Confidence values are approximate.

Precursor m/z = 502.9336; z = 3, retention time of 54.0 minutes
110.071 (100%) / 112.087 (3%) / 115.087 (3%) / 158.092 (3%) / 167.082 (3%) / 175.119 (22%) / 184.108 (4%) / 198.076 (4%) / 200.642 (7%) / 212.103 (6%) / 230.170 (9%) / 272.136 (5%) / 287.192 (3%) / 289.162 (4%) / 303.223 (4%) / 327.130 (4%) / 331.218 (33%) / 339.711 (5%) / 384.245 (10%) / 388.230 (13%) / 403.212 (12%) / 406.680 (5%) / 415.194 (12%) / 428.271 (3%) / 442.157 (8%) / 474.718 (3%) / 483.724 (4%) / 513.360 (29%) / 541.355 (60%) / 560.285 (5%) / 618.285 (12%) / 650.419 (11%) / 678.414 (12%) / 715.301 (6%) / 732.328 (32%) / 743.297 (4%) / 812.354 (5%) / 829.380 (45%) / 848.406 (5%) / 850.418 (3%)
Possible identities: {"[TMT6plex]-TPIHPNDDVNR": "very high, 99%"}
Cleavages seen: 9 of 10; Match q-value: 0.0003; Protein's organism: Synechococcus elongatus; Neutral mass: 1505.779 Da
Fragment annotation: 175.119 = y1, 289.162 = y2, 388.230 = y3, 618.285 = y5, 732.328 = y6, 829.380 = y7, 415.194 = y7^2+, 483.724 = y8^2+, 331.218 = b1, 428.271 = b2, 541.355 = b3, 678.414 = b4, 339.711 = b4^2+, 560.285 = b8^2+, 158.092 = y1-17, 272.136 = y2-17, 715.301 = y6-17, 812.354 = y7-17, 406.680 = y7-17^2+, 474.718 = y8-18^2+, 303.223 = a1, 513.360 = a3, 650.419 = a4, 184.108 = int(PN-28), 212.103 = int(PN), 327.130 = int(PND), 442.157 = int(PNDD), 110.071 = H immonium, 112.087 = R-17 immonium, 230.170 = intact tag

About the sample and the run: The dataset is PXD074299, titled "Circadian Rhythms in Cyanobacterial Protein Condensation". Derived from Synechococcus elongatus PCC 7942 = FACHB-805. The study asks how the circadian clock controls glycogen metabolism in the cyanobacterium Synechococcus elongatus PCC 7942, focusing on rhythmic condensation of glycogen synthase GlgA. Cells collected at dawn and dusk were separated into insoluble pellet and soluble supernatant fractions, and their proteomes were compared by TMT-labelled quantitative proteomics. Recorded for this sample: strain: PCC 7942; time: dawn; extract: insoluble pellet fraction. Proteins were cut into peptides with trypsin. Spectra were recorded on Orbitrap Fusion Lumos using HCD fragmentation.